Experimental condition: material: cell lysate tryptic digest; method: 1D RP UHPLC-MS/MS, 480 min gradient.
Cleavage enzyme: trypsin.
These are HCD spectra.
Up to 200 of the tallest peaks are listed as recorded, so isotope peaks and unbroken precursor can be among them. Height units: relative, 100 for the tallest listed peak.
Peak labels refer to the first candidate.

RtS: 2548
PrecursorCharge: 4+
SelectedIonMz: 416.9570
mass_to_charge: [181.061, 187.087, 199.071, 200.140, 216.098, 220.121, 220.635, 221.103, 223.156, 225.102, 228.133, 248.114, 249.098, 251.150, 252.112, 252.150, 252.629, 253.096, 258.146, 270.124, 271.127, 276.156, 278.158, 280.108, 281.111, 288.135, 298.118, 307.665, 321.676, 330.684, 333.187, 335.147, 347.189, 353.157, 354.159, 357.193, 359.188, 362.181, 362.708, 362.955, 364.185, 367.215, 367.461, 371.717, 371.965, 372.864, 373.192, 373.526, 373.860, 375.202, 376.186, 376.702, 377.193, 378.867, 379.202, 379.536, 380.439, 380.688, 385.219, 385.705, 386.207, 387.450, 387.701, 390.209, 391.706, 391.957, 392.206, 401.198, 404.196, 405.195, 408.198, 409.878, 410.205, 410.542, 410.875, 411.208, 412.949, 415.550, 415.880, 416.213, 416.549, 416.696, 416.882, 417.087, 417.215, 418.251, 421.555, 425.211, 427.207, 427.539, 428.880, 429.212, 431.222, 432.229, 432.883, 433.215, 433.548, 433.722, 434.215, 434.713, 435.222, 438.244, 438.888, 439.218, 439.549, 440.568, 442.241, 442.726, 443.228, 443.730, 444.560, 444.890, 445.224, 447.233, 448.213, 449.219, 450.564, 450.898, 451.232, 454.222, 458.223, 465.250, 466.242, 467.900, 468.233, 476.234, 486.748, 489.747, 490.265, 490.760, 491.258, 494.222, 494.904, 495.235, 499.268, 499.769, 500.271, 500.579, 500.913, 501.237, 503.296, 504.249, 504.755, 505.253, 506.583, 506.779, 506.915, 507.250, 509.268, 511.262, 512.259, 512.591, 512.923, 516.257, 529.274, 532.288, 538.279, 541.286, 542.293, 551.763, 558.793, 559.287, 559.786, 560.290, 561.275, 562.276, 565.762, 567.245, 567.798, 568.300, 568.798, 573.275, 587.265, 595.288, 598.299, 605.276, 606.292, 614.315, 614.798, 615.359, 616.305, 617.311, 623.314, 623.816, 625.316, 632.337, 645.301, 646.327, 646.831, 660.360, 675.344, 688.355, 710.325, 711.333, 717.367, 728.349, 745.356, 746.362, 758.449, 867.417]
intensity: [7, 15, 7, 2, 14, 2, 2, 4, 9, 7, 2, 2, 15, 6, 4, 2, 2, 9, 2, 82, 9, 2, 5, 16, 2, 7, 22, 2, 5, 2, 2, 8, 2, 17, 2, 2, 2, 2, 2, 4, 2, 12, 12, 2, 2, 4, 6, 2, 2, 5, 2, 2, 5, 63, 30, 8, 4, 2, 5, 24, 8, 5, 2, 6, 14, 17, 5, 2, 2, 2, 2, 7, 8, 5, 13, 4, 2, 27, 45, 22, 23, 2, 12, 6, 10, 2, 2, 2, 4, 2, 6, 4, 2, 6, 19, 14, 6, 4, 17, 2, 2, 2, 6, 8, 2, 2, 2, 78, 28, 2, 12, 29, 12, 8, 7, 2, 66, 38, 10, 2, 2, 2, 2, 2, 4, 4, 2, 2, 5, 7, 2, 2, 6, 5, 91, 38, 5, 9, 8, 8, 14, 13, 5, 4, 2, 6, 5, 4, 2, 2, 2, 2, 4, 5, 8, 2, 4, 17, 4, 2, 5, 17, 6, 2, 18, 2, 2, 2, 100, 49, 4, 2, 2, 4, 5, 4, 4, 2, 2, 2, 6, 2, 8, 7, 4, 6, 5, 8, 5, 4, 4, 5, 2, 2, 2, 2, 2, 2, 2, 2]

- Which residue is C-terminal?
  Arginine, symbol R.

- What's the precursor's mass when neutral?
  (m/z − 1.00728) × 4 = 1663.799 Da.

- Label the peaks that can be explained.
  y4(2+): 278.158
y5(2+): 321.676
y6(2+): 357.193
y7(2+): 385.705
y8(2+): 442.726
y9(2+): 499.268
y10(2+): 567.798
y10(3+): 378.867
y11(3+): 421.555
y12(2+): 675.344
y12(3+): 450.564
y13(3+): 512.591
y5-NH3: 625.316
y7-H2O(2+): 376.702
y7-NH3(2+): 377.193
y8-NH3: 867.417
y8-H2O(2+): 433.722
y8-NH3(2+): 434.215
y9-H2O(2+): 490.265
y9-NH3(2+): 490.760
y10-H2O(2+): 558.793
y10-NH3(2+): 559.287
y11-NH3(2+): 623.314
b2-H2O: 298.118
a2: 288.135
int(IN-CO): 200.140
int(SQ): 216.098
int(HI-CO): 223.156
int(IN): 228.133
int(HI): 251.150
int(SQH-H2O): 335.147
int(SQH): 353.157
int(SQHI): 466.242
int(SHSR): 468.233
int(HI) M+1: 252.150
int(SQH) M+1: 354.159
y10(3+) M+1: 379.202
y10(3+) M+2: 379.536
y7(2+) M+1: 386.207
y8-NH3(2+) M+1: 434.713
y8(2+) M+1: 443.228
y8(2+) M+2: 443.730
y12(3+) M+1: 450.898
y12(3+) M+2: 451.232
y9-NH3(2+) M+1: 491.258
y9(2+) M+1: 499.769
y9(2+) M+2: 500.271
y10-NH3(2+) M+1: 559.786
y10-NH3(2+) M+2: 560.290
y10(2+) M+1: 568.300
y10(2+) M+2: 568.798
y11-NH3(2+) M+1: 623.816

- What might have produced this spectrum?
  EWSQHINGASHSRR
Probability correct: 0.99
Likely interfering peptide: VREMEEEAEK (3+, m/z 417.19): y2 276.156, b3 385.219, y4 476.234, b4 516.257, y5 605.276, b5 645.301